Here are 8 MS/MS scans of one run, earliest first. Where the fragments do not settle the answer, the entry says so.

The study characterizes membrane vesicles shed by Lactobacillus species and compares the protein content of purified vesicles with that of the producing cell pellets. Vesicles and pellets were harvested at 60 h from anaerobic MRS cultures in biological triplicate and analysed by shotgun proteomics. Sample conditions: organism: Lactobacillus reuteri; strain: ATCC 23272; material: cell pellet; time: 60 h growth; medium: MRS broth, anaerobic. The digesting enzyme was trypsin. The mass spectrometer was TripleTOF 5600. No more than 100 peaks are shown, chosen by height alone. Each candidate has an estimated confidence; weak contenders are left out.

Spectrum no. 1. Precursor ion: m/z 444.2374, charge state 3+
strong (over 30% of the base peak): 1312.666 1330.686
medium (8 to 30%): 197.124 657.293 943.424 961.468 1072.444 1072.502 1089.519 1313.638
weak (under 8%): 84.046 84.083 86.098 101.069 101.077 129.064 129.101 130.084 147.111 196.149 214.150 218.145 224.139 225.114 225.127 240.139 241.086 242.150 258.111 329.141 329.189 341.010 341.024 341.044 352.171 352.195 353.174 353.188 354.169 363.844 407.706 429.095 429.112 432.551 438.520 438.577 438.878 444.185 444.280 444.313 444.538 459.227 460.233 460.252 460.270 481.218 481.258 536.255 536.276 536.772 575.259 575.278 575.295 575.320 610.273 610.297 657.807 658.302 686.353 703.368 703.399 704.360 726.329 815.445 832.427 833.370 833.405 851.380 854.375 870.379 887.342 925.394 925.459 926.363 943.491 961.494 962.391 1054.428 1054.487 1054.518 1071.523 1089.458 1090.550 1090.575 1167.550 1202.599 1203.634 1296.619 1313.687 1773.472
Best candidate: not identified

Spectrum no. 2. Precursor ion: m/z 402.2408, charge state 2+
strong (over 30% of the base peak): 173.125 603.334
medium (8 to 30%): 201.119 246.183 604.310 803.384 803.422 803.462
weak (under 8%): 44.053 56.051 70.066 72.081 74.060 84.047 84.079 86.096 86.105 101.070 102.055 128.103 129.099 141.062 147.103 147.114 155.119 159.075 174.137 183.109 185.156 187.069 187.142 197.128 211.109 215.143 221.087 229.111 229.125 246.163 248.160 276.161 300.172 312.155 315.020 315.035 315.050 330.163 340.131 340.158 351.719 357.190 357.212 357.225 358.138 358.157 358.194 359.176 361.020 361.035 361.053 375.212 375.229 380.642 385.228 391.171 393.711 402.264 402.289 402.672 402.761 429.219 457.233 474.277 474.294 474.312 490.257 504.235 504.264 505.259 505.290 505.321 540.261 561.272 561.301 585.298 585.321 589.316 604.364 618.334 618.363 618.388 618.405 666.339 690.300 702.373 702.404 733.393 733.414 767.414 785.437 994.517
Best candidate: TVEQAKK (45%)
Fragment matches:
* 72.081 = V immonium
* 74.060 = a(1)
* 84.079 = K-NH3 immonium
* 101.070 = Q immonium
* 102.055 = E immonium
* 129.099 = y(1)-H2O
* 147.114 = y(1)
* 173.125 = a(2)
* 183.109 = b(2)-H2O
* 201.119 = b(2)
* 312.155 = b(3)-H2O
* 330.163 = b(3)
* 351.719 = y(6)^2
* 393.711 = precursor-NH3^2
* 457.233 = int EQAK
* 474.312 = y(4)
* 585.321 = y(5)-H2O
* 603.334 = y(5)
* 702.404 = y(6)
* 803.462 = precursor

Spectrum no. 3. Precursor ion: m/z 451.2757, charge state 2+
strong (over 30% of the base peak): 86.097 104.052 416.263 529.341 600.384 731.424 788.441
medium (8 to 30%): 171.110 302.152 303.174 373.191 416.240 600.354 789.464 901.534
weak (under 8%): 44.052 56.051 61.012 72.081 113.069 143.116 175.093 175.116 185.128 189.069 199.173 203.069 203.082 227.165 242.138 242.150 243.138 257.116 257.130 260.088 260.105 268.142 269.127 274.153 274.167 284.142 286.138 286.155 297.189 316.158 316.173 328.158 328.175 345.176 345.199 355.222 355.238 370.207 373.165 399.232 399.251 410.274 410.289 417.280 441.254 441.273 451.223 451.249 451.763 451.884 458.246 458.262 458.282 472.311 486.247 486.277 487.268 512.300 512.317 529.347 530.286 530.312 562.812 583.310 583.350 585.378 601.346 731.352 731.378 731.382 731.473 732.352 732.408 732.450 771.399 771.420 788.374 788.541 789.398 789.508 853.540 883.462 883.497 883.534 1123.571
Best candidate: unknown
Some peaks fit a peptide that may have been co-isolated: LGMALIQR, 2+, precursor 451.27. Ions: b(2) 171.110, y(1) 175.116, b(3) 302.152, y(2) 303.174, b(4) 373.191, y(3) 416.263, b(5) 486.277, y(4) 529.347, y(5) 600.384, y(6) 731.424, y(7) 788.441

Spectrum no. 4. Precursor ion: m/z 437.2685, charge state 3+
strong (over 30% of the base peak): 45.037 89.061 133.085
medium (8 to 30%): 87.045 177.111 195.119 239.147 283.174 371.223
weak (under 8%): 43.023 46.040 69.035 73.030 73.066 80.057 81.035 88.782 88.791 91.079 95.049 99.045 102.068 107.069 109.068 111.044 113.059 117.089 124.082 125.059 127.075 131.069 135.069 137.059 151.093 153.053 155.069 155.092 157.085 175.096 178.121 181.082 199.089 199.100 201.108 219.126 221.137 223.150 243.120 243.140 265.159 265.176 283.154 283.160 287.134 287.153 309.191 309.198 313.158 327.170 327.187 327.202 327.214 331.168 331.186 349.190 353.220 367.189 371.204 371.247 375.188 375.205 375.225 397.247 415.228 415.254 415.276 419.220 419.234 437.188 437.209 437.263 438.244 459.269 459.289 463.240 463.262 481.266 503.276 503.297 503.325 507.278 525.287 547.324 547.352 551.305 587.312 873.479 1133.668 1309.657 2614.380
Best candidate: unassigned

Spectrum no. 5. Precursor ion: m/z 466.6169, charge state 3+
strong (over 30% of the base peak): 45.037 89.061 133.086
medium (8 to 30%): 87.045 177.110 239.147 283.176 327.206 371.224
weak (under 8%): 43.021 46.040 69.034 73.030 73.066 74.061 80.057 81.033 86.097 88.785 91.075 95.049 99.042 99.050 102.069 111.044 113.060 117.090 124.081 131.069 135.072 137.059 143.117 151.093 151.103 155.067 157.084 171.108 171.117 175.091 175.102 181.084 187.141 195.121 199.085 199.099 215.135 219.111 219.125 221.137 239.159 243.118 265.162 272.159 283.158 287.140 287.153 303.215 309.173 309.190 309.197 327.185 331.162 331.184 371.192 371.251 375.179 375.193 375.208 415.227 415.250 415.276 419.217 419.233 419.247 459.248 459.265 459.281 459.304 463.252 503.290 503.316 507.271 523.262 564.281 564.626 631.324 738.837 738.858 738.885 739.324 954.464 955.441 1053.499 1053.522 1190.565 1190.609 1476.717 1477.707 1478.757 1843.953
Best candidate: none found

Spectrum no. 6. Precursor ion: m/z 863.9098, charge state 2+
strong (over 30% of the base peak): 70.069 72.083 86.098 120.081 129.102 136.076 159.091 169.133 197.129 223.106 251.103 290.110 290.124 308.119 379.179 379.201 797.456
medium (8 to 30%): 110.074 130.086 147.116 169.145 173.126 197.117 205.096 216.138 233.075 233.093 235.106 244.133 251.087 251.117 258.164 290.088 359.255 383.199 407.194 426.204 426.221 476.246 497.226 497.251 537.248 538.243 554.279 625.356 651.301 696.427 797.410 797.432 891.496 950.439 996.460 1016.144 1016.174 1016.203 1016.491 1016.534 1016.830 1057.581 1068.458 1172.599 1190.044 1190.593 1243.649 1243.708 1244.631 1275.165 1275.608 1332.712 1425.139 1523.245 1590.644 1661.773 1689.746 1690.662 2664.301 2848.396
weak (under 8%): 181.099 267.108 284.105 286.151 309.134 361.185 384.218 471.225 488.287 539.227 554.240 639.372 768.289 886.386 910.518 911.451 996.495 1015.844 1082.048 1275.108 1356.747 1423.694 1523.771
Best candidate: no peptide assigned

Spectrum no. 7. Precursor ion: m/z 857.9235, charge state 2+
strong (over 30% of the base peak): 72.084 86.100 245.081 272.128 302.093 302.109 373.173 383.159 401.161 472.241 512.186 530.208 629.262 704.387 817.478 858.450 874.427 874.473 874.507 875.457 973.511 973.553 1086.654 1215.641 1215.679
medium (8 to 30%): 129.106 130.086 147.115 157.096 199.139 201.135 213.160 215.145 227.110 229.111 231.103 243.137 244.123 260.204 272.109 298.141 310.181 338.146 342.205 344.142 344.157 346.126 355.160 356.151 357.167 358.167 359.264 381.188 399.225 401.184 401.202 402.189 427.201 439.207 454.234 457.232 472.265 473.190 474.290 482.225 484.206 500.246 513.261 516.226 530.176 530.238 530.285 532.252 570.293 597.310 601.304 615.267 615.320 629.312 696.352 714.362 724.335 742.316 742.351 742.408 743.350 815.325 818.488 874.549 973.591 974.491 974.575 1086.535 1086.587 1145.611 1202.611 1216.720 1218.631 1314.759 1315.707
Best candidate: unidentified

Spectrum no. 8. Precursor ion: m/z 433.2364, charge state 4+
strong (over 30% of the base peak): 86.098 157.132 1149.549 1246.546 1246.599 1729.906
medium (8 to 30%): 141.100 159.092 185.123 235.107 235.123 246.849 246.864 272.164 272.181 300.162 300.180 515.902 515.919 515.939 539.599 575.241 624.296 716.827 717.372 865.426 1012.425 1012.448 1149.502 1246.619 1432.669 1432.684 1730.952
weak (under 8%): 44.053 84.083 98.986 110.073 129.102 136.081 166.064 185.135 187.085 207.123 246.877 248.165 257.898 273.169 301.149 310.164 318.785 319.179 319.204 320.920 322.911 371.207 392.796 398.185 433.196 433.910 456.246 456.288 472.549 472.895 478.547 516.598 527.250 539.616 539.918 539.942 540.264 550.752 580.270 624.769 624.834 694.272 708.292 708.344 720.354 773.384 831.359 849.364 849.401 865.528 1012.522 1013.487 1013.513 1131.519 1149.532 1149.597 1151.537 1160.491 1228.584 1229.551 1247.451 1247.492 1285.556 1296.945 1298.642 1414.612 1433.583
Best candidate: no peptide assigned